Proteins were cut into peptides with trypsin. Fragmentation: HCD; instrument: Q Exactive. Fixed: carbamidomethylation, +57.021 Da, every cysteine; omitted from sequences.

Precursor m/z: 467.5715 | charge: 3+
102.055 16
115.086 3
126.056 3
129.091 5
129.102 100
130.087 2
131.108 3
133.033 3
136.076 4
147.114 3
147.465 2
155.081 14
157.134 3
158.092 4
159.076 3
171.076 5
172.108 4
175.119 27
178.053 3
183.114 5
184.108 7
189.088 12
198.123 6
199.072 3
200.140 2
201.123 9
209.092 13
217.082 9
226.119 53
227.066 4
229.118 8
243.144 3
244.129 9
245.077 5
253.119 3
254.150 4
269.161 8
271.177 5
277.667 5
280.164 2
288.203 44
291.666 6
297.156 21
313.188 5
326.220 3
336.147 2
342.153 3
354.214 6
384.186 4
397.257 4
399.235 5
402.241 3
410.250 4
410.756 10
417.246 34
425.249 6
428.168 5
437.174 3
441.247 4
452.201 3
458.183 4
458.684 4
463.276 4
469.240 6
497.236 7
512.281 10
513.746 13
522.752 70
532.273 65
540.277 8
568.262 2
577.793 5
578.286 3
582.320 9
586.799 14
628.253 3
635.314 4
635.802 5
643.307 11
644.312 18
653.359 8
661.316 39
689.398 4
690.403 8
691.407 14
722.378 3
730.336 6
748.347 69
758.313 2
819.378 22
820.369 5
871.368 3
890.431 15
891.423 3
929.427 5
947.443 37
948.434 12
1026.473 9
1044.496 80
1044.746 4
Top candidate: IDKPGAASEDELR
Posterior probability: 0.99
Also possible: n/a
Elemental formula: C58H97N17O23 | Calculated monoisotopic mass: 1399.6943 Da | Matched intensity: 67% | Bonds covered: 11 of 12 | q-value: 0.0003 | Neutral mass: 1399.693 Da | Order not shown by the fragments: G5-A6
Peak assignments: imm E 102.06; internal PG 155.08; y1-17 158.09; internal AS 159.08; y1 175.12; internal SE-28 189.09; internal SE-18 199.07; a2 201.12; internal SE 217.08; internal PGA 226.12; internal ED-18 227.07; b2 229.12; internal DK 244.13; internal ED 245.08; y2-17 271.18; y2 288.20; b6^2+ 291.67; internal PGAA 297.16; internal KPGA 354.21; internal PGAAS 384.19; y3-18 399.24; y3 417.25; y10-18^2+ 513.75; y10^2+ 522.75; y4 532.27; y11-18^2+ 577.79; y11-17^2+ 578.29; b6 582.32; y11^2+ 586.80; y12-18^2+ 635.31; y12-17^2+ 635.80; y5-18 643.31; y12^2+ 644.31; b7 653.36; y5 661.32; b8-18 722.38; y6-18 730.34; y6 748.35; y7 819.38; y9-18 929.43; y9 947.44; y10 1044.50